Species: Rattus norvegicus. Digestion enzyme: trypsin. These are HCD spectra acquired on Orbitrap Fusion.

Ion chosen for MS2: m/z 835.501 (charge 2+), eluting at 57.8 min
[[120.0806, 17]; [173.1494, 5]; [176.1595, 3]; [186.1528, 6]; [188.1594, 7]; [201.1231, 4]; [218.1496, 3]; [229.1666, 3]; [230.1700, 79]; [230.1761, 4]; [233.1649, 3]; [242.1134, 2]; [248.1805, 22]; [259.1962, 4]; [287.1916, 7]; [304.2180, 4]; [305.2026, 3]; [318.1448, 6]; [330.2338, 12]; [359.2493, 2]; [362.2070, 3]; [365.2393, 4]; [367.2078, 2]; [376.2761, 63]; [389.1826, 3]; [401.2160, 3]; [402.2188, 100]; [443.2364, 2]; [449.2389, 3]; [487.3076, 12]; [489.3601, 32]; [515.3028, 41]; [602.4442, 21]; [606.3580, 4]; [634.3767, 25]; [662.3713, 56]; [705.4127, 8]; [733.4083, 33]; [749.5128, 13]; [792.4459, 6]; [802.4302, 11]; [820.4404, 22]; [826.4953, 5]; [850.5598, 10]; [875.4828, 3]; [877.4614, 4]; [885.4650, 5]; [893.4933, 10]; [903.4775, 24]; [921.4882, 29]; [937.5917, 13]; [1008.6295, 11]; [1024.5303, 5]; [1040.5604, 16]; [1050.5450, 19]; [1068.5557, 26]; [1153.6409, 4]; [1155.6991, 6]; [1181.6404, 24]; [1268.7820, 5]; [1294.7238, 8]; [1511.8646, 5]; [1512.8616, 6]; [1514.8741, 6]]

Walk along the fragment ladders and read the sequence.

Precursor neutral mass is 1668.987 Da (m/z 835.501, charge state 2+).

y ions, from the C-terminus, starting at water plus a proton (19.018):
y1 376.2761: +357.2583 = K(+229.16)
y2 489.3601: +113.0840 = L/I
y3 602.4442: +113.0841 = L/I
y4 749.5128: +147.0686 = F
y5 850.5598: +101.0470 = T
y6 937.5917: +87.0319 = S
y7 1008.6295: +71.0378 = A
y8 1155.6991: +147.0696 = F
y9 1268.7820: +113.0829 = L/I
Delta (MH+ - last y): 401.21 = a gap consistent with D + G, after taking off the terminal +229.16

b ions in order from the N-terminus, measured from a proton (1.007):
b1 287.1916: +286.1843 = G with the terminal +229.16
b2 402.2188: +115.0272 = D
b3 515.3028: +113.0840 = L/I
b4 662.3713: +147.0685 = F
b5 733.4083: +71.0370 = A
b6 820.4404: +87.0321 = S
b7 921.4882: +101.0478 = T
b8 1068.5557: +147.0675 = F
b9 1181.6404: +113.0847 = L/I
b10 1294.7238: +113.0834 = L/I
Gap between the last b ion and the whole peptide (MH+, less water): 357.26 = K(+229.16)

It matches (+229.16)-GDLFASTFLIK(+229.16), which is 1668.986 Da by calculation. These steps cannot tell L from I.

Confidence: secure, 99%
Ion assignments:
120.0806  Imm-F
230.1700  tag ion
259.1962  a1
287.1916  b1
359.2493  y1-NH3
362.2070  TFL internal
376.2761  y1
402.2188  b2
449.2389  STFL internal
487.3076  a3
489.3601  y2
515.3028  b3
602.4442  y3
634.3767  a4
662.3713  b4
705.4127  a5
733.4083  b5
749.5128  y4
792.4459  a6
802.4302  b6-H2O
820.4404  b6
826.4953  prec-H2O^2
850.5598  y5
893.4933  a7
903.4775  b7-H2O
921.4882  b7
937.5917  y6
1008.6295  y7
1040.5604  a8
1050.5450  b8-H2O
1068.5557  b8
1153.6409  a9
1155.6991  y8
1181.6404  b9
1268.7820  y9
1294.7238  b10